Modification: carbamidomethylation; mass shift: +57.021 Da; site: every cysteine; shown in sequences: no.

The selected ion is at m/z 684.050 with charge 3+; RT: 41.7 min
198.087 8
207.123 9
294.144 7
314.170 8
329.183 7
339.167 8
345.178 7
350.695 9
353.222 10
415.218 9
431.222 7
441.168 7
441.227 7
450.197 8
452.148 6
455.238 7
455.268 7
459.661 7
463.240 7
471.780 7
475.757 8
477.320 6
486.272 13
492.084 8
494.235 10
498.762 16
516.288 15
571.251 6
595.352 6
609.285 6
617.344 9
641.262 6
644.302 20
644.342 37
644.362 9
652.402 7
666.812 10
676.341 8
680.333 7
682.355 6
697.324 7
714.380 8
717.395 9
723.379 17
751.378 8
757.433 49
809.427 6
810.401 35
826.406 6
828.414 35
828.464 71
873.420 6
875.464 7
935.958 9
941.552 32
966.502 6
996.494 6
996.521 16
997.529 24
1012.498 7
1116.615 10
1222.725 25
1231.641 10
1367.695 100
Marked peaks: 516.29 = y4, 644.34 = y5, 757.43 = y6, 828.46 = y7, 941.55 = y8, 1222.73 = y11, 828.41 = b8, 996.52 = b10, 314.17 = y5-17^2, 353.22 = b4-18, 682.36 = b7-18, 810.40 = b8-18
Potential peptides: {"ALSVNTNQPALIALQNLNR": 0.90}
Chemical formula: C88H152N28O28
Matched intensity: 39%
Backbone bonds with an ion: 7 of 18
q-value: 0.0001
Taxon: Caulobacter vibrioides

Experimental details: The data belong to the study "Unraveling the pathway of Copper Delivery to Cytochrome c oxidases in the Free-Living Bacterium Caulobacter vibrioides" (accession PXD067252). The origin of the sample is Caulobacter vibrioides NA1000. Experimental condition: strain: NA1000; material: whole cells. Digestion protease: trypsin. Spectra from timsTOF Pro.